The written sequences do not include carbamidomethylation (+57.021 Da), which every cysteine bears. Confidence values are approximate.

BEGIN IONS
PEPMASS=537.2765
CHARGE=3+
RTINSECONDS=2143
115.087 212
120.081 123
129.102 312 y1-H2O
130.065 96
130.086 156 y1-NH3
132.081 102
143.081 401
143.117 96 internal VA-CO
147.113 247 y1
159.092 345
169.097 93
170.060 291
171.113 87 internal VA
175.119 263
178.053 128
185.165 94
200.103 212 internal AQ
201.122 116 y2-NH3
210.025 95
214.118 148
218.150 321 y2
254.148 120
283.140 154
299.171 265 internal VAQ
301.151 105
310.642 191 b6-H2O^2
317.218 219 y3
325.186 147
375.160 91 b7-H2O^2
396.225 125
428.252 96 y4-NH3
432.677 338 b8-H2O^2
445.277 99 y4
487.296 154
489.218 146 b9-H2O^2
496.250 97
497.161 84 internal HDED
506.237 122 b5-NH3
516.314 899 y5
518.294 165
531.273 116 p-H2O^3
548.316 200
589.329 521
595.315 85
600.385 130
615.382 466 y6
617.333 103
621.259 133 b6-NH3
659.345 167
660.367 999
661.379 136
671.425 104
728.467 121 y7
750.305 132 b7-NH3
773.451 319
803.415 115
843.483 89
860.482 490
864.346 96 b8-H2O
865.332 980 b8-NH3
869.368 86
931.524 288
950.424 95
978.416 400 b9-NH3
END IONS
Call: QGSLHDEDLVAQVAK, probability 0.99
Formula: C68H112N20O25
Calculated monoisotopic mass: 1608.8107 Da
Error: -1.9 ppm
Bonds covered: 7 of 14
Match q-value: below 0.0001
Residues whose order the peaks leave open: Q1-D8
Likely co-fragmented peptide: AAASLAAEITR (2+, m/z 537.30): b2 143.081, y1 175.119, b3 214.118, b4 301.151, y4 518.294, y5 589.329, y6 660.367, y7 773.451, y8 860.482, y9 931.524

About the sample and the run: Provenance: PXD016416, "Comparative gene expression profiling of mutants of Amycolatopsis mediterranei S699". Sample origin: Amycolatopsis mediterranei S699. Experimental condition: material: cells. Digestion was done with trypsin. Measurements were performed with Q Exactive as the instrument.